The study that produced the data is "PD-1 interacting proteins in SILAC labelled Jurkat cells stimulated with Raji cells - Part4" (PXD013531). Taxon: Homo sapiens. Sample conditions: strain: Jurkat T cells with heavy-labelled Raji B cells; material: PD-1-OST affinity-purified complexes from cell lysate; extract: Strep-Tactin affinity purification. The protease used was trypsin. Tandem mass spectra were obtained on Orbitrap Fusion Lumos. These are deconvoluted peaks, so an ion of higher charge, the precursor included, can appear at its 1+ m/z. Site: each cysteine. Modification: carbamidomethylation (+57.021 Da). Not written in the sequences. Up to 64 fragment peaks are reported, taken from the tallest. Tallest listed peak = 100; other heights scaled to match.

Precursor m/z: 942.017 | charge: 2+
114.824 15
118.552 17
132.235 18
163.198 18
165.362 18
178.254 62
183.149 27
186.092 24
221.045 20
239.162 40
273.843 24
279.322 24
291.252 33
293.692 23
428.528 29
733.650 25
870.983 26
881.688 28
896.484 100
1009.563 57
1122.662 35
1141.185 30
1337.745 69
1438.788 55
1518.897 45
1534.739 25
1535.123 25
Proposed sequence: FSPLTTNLINLLAENGR(+10), fairly confident
Chemical formula: C77[13C]6H137N19[15N]4O26; Calculated mass: 1882.0188 Da; Cleavages seen: 5 of 16; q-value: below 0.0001; Measured neutral mass: 1882.019 Da; Stretches of unproven order: F1-L4, T6-N7, N10-R17
Marked peaks: 896.48 -> y8; 1009.56 -> y9; 1122.66 -> y10; 1337.75 -> y12; 1438.79 -> y13